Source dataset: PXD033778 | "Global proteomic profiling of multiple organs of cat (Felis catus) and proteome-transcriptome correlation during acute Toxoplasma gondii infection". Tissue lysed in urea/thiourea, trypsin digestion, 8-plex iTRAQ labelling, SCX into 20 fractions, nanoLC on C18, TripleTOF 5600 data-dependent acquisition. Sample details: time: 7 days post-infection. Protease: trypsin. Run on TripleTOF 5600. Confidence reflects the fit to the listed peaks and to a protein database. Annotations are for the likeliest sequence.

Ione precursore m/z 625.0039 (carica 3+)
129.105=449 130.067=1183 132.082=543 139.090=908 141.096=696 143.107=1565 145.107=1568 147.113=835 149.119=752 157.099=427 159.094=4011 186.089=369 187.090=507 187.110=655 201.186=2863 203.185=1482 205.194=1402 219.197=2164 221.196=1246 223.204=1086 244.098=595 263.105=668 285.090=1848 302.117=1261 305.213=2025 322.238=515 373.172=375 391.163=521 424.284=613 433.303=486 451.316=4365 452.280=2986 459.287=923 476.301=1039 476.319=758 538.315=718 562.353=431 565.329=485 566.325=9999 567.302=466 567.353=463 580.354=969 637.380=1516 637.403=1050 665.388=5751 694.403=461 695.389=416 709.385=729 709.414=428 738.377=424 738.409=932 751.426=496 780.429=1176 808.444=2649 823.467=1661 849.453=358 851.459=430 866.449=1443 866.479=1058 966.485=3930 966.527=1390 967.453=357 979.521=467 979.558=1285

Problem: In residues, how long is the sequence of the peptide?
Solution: 11 amino acid residues.

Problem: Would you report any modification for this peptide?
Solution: Yes. To report: an iTRAQ 8-plex tag on the N-terminus and an iTRAQ 8-plex tag on K11.

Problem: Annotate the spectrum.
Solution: y1 at 451.316, y3 at 694.403, y4 at 751.426, y5 at 808.444, b1 at 452.280, b2 at 566.325, b3 at 665.388, b4 at 851.459, b5 at 966.485, y1-18 at 433.303, a1 at 424.284, a3 at 637.403, Imm-W at 159.094, cleaved tag at 305.213

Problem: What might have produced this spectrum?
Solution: (itraq8)-FNVWDVGGQDK(itraq8), probability 99%

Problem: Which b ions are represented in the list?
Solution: b1, b2, b3, b4 and b5.

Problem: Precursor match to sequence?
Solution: The calculated value is m/z 625.0070, and the resulting error is -4.9 ppm.

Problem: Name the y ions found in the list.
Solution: y1, y3, y4 and y5.